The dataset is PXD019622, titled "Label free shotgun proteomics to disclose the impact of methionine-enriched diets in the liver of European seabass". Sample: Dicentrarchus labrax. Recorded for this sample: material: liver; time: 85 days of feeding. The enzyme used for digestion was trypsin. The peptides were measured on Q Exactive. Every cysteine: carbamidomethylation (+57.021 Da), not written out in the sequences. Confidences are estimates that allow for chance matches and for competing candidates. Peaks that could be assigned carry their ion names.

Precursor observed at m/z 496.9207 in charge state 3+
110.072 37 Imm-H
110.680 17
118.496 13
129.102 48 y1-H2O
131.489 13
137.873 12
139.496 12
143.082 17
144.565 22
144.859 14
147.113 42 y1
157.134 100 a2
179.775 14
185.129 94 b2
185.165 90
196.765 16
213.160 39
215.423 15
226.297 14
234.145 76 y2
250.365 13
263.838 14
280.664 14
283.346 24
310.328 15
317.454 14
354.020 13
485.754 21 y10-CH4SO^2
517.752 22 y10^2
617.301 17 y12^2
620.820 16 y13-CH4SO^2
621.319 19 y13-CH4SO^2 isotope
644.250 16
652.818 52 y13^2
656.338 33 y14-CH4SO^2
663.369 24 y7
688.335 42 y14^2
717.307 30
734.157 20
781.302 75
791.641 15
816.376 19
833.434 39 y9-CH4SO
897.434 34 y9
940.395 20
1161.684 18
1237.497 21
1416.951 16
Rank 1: IAAAQHSM[Oxidation]TGSAISK
ID confidence: 0.99
Not ruled out: nothing close
PTMs: oxidation on M8; Chemical formula: C61H105N19O22S; Theoretical neutral mass: 1487.7402 Da; Intensity explained: 52%; Backbone bonds with an ion: 8 of 14; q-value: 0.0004; Neutral mass: 1487.740 Da; Residues the ladder does not order: A4-Q5, S7-M8, T9-I13